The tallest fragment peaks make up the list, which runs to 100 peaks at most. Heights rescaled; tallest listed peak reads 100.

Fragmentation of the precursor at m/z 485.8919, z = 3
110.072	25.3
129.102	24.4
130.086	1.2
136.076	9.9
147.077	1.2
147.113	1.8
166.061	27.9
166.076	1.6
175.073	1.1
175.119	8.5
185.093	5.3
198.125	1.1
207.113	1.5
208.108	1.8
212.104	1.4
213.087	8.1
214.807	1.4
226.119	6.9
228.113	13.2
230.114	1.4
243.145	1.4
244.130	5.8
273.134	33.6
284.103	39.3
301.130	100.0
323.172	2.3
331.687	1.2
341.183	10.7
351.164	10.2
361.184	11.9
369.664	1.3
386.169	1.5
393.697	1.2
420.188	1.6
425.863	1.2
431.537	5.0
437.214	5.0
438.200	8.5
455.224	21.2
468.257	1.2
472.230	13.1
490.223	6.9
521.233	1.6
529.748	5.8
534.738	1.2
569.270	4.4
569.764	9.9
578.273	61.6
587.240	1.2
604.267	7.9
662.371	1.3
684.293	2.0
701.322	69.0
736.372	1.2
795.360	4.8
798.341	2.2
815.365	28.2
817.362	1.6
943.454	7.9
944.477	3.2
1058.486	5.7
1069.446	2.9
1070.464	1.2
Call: YHPDKNPNEGER (very high)
Chemical formula: C61H90N20O22; Precursor error: +0.0 ppm; Precursor neutral mass: 1454.654 Da; Order not shown by the fragments: G10-E11
Explained peaks: b2+ at 301.130 | y6+ at 701.322 | y10++ at 578.273 | a2+ at 273.134 | y7+ at 815.365 | H immonium at 110.072 | internal-PDKN at 455.224 | y8++ at 472.230 | y3+ at 361.184 | internal-PDK at 341.183 | y6++ at 351.164 | Y immonium at 136.076 | y10-NH3++ at 569.764 | y1+ at 175.119 | internal-PD at 213.087 | y8+ at 943.454 | y5+ at 604.267 | y4+ at 490.223 | internal-DK at 244.130 | y9++ at 529.748 | y9+ at 1058.486 | internal-PD-CO at 185.093 | y11+++ at 431.537 | y10-H2O++ at 569.270 | y7-NH3+ at 798.341 | y6-NH3+ at 684.293 | y9-NH3++ at 521.233 | internal-KN at 243.145 | internal-NP at 212.104 | b6-NH3++ at 369.664 | y5-NH3+ at 587.240

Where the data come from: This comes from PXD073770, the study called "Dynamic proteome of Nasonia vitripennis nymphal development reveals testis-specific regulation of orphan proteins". The sample is from Nasonia vitripennis. Proteins were digested with trypsin. Instrument | Q Exactive HF.